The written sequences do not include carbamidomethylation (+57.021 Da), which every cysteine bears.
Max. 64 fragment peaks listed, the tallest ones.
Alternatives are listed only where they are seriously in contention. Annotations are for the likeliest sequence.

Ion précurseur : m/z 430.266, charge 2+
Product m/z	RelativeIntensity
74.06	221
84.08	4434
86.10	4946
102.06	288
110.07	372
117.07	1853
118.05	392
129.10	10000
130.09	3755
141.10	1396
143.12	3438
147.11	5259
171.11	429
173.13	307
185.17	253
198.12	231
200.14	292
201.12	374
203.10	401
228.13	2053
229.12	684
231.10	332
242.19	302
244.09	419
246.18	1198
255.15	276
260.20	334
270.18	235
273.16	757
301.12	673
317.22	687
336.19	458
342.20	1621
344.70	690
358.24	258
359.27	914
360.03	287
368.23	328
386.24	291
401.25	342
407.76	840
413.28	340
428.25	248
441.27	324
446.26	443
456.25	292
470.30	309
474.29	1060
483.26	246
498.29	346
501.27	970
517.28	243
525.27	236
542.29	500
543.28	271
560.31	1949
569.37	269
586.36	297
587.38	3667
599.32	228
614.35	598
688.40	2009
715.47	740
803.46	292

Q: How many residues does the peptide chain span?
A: The peptide has 7 residues.

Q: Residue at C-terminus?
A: K (lysine).

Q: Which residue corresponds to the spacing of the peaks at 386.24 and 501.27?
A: The step is 115.03; asparagine (N) with deamidation has residue mass 115.03 and matches it.

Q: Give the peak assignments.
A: y1-H2O at 129.10, y1 at 147.11, L/I immonium at 86.10, K-NH3 immonium at 84.08, y1-NH3 at 130.09, y2 at 246.18, y4 at 474.29, b4 at 501.27, y3 at 359.27, b5 at 614.35, b3-H2O at 368.23, a5 at 586.36, b3 at 386.24, E immonium at 102.06, b4-H2O at 483.26

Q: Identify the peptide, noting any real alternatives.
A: KKEN(+0.98)IVK (confidence 0.99)

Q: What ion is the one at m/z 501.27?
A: The identity of the m/z 501.27 peak is b4: the first 4 residues (KKEN), charge 1+.

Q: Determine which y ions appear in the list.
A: y1, y2, y3 and y4.

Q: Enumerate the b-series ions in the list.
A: b3, b4 and b5.